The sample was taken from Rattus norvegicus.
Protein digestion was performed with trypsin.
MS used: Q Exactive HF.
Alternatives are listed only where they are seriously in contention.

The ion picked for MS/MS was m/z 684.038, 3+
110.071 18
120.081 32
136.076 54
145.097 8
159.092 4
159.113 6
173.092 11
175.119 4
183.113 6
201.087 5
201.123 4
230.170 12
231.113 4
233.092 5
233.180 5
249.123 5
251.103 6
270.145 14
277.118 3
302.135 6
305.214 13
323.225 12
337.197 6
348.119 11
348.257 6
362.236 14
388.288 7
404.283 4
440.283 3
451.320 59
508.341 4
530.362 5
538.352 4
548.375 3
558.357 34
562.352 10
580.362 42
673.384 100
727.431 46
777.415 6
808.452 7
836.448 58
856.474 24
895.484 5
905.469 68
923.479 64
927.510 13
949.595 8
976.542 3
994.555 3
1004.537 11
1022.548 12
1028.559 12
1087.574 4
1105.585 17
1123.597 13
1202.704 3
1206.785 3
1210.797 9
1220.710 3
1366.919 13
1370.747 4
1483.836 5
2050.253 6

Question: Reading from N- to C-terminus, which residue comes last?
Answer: Lysine [K].

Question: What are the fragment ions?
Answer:
451.320: y1
580.362: y2
727.431: y3
856.474: y4
927.510: y5
1028.559: y6
362.236: b1
558.357: b3
673.384: b4
836.448: b5
923.479: b6
1022.548: b7
1123.597: b8
562.352: y2-H2O
905.469: b6-H2O
1004.537: b7-H2O
1105.585: b8-H2O
530.362: a3
808.452: a5
895.484: a6
994.555: a7
145.097: int(TA-CO)
173.092: int(TA)
183.113: int(VT-H2O)
201.087: int(AE)
201.123: int(VT)
233.092: int(YS-H2O)
249.123: int(EF-CO)
251.103: int(YS)
277.118: int(EF)
302.135: int(TAE)
120.081: Imm-F
136.076: Imm-Y
305.214: intact tag

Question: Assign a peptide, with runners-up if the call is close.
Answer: (+304.21)-GPVDYSVTAEFEK(+304.21), probability 0.99

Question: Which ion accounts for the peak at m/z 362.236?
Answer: The signal at m/z 362.236 is annotated b1: the first residue (G), charge 1+.